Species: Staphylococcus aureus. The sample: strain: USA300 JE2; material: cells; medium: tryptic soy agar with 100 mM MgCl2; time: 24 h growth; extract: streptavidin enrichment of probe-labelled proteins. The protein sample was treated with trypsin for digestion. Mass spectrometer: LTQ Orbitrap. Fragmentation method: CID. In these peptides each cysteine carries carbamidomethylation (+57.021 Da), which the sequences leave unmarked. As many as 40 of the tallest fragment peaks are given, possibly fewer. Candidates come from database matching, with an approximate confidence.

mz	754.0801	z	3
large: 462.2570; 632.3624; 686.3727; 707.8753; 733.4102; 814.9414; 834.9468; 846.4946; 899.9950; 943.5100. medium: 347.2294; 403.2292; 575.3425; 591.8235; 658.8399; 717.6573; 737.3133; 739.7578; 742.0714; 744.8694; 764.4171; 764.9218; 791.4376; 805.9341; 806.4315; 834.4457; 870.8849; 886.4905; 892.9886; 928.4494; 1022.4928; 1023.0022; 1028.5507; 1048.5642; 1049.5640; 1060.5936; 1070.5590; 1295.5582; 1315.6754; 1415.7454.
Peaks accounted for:
347.2294	y3
462.2570	y4
575.3425	y5
632.3624	y6
733.4102	y7
846.4946	y8
1060.5936	y10
686.3727	b7
886.4905	b9
1315.6754	b13
892.9886	y17-H2O²⁺
943.5100	y18-H2O²⁺
Match: VSGITDLSINSIDVLTGLDTVK 0.90
Chemical formula: C98H170N24O36; Precursor mass error: -1.1 ppm; Matched intensity: 45%; Bonds covered: 10 of 21; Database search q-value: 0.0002; Organism: Staphylococcus aureus; Measured neutral mass: 2259.218 Da; Order not fixed by the main ion series: V1-L7, S8-I9, N10-I12, T20-K22